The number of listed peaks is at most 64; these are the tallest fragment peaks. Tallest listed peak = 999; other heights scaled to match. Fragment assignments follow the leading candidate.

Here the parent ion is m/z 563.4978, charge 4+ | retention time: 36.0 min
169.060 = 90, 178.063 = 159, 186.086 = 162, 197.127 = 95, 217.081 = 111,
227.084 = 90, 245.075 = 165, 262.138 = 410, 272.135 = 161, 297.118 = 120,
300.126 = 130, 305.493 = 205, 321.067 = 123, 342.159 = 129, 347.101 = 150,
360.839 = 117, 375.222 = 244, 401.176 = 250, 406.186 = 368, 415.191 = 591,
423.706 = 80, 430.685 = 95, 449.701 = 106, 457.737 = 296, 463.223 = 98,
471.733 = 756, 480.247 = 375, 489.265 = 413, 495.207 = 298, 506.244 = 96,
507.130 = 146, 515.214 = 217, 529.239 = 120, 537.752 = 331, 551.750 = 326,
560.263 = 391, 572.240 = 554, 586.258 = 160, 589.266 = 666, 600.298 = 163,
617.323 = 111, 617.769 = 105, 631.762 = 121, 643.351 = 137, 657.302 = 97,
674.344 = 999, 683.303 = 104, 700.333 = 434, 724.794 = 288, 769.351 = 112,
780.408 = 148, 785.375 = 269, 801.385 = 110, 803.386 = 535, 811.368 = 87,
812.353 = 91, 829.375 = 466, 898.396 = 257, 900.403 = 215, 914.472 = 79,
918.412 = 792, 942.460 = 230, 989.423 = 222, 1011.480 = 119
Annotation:
| m/z | ion |
|---|---|
| 262.138 | y2 +DK |
| 375.222 | y3 +L |
| 489.265 | y4 +N |
| 617.323 | y5 +Q |
| 674.344 | y6 +G |
| 803.386 | y7 +E |
| 918.412 | y8 +D |
| 272.135 | b2 +RD |
| 401.176 | b3 +E |
| 515.214 | b4 +N |
| 572.240 | b5 +G |
| 700.333 | b6 +K |
| 829.375 | b7 +E |
| 415.191 | b7++ |
| 942.460 | b8 +I |
| 471.733 | b8++ |
| 551.750 | b9++ +C[Carbamidomethyl] |
| 631.762 | b10++ +C[Carbamidomethyl] |
| 724.794 | b12++ +AD |
| 600.298 | y5-NH3 |
| 785.375 | y7-H2O |
| 900.403 | y8-H2O |
| 683.303 | b6-NH3 |
| 342.159 | b6-NH3++ |
| 811.368 | b7-H2O |
| 812.353 | b7-NH3 |
| 406.186 | b7-H2O++ |
| 463.223 | b8-NH3++ |
| 801.385 | a7 |
| 186.086 | int GQ |
| 217.081 | int DE-CO |
| 245.075 | int DE |
| 321.067 | int C[Carbamidomethyl]C[Carbamidomethyl] |
| 347.101 | int C[Carbamidomethyl]AD |
| 507.130 | int C[Carbamidomethyl]C[Carbamidomethyl]AD |
Top hit: RDENGKEIC[Carbamidomethyl]C[Carbamidomethyl]ADEGQNLDK, probability 0.99
PTMs: carbamidomethylation on C9 and carbamidomethylation on C10 | Chemical formula: C87H143N29O37S2 | Intensity explained: 66% | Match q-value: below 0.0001 | Protein: TNFSF10 (MEDL_10422, A0A8S3QM36) | Residues: 102-120 | Taxon: Mytilus edulis | Observed mass: 2249.962 Da

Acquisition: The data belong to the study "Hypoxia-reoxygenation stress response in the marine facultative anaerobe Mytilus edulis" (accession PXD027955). The analysed material came from Mytilus edulis. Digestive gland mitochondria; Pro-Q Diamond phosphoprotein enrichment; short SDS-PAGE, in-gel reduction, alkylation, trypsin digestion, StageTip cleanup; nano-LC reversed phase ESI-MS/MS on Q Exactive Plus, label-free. Peptides were produced with trypsin as the protease.